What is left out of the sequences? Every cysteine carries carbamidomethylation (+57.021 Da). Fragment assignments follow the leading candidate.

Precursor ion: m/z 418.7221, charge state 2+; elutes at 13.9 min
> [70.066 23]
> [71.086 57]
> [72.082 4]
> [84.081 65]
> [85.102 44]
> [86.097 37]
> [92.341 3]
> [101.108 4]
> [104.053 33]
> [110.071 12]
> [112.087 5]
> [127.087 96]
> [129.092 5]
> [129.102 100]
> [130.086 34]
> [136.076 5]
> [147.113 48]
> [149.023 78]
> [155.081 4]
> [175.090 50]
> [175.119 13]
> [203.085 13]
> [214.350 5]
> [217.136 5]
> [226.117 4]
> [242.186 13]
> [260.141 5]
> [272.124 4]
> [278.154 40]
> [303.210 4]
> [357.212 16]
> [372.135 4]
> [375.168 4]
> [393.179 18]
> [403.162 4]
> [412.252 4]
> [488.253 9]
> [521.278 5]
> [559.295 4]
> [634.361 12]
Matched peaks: 147.113 is y1, 278.154 is y2, 393.179 is y3, 521.278 is y4, 634.361 is y5, 203.085 is b2, 559.295 is b5, 129.102 is y1-H2O, 130.086 is y1-NH3, 260.141 is y2-H2O, 375.168 is y3-H2O, 175.090 is a2, 357.212 is int(LKD), 488.253 is int(MLKD), 84.081 is K-NH3 immonium, 86.097 is L/I immonium, 101.108 is K immonium, 104.053 is M immonium
What it could be:
1. AMLKDMK: 0.99
PTMs: none | Theoretical neutral mass: 835.4296 Da | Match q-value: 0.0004 | Precursor neutral mass: 835.430 Da | Stretches of unproven order: A1-M2

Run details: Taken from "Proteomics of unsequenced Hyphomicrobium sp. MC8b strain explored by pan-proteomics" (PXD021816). The sample under study is from Hyphomicrobium sp. MC8b. Experimental condition: strain: MC8b; material: cells; medium: mineral minimal medium; time: exponential phase; genome: PRJEB40967. The peptides come from proteins digested with trypsin. Mass spectrometer: Q Exactive HF.